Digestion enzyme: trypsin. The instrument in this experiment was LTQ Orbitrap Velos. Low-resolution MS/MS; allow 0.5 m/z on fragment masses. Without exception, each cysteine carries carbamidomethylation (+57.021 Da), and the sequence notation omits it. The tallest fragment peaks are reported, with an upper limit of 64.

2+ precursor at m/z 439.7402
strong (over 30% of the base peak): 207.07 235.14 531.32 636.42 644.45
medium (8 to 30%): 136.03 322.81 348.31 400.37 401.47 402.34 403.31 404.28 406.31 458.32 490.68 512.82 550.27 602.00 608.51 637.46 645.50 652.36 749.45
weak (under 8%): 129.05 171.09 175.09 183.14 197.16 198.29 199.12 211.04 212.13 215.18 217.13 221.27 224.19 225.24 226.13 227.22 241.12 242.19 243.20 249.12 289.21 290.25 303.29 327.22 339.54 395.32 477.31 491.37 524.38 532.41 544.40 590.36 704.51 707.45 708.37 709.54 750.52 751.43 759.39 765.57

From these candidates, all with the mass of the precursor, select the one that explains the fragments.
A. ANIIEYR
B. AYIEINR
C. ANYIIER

Best fit: B

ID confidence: 0.99
What each peak is: 136.03 imm. Y; 175.09 y(1); 207.07 a(2); 217.13 b(2)-H2O; 235.14 b(2); 289.21 y(2); 322.81 y(5)²⁺; 348.31 b(3); 402.34 y(3); 477.31 b(4); 531.32 y(4); 532.41 y(4) M+1; 590.36 b(5); 644.45 y(5); 645.50 y(5) M+1; 704.51 b(6)